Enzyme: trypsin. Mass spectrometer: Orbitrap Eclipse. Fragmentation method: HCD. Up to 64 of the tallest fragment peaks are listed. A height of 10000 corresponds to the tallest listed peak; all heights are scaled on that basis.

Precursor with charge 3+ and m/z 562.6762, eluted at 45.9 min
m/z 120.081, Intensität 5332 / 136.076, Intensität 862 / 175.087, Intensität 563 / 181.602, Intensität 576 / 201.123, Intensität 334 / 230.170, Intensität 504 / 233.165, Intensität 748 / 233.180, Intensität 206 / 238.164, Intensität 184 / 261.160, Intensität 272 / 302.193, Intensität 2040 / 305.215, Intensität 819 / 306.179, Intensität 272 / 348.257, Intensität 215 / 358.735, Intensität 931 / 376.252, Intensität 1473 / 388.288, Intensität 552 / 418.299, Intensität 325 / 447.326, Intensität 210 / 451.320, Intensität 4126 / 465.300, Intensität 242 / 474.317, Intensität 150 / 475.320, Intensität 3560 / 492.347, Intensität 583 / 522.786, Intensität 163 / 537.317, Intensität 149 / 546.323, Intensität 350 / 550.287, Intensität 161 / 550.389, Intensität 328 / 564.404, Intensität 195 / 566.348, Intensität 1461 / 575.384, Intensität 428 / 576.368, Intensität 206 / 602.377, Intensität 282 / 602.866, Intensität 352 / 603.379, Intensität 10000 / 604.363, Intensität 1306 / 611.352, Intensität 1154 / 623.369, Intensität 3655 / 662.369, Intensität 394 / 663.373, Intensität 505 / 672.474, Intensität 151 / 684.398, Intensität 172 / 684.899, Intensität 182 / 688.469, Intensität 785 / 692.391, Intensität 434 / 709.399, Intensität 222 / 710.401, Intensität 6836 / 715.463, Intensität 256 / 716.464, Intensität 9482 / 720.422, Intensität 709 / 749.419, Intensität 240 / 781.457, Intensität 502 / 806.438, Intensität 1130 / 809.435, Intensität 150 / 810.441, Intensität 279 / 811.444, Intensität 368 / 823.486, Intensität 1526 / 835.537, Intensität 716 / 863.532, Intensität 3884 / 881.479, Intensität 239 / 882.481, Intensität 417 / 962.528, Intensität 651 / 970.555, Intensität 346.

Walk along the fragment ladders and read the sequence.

The neutral mass calculated from the precursor m/z 562.6762 and charge 3+ is 1685.007 Da.

y ladder from the C-terminus, baseline water + proton = 19.018:
y1 451.320: +432.302 = K(+304.21)
y2 566.348: +115.028 = D
y3 623.369: +57.021 = G
y4 710.401: +87.032 = S
y5 823.486: +113.085 = L/I
y6 970.555: +147.069 = F
Step from the final y ion to the whole peptide (MH+): 715.46 = a gap of unknown composition

Stepping through the b ions from the N-terminus, beginning from a proton (1.007):
b1 376.252: +375.245 = A with the terminal +304.21
b2 475.320: +99.068 = V
b3 603.379: +128.059 = Q
b4 716.464: +113.085 = L/I
b5 863.532: +147.068 = F

Peptide match (+304.21)-AVQLFISGDK(+304.21); calc. mass 1685.001 Da. Note that the steps do not separate L from I.

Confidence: 0.99
Annotation: F immonium = 120.081, int IS = 201.123, int LF-CO = 233.165, int LF = 261.160, cleaved tag = 305.215, a1+ = 348.257, b1+ = 376.252, a2+ = 447.326, y1+ = 451.320, b2+ = 475.320, y2+ = 566.348, a3+ = 575.384, b3+ = 603.379, y3+ = 623.369, a4+ = 688.469, y4-H2O+ = 692.391, y4+ = 710.401, b4+ = 716.464, y5+ = 823.486, a5+ = 835.537, b5+ = 863.532, y6+ = 970.555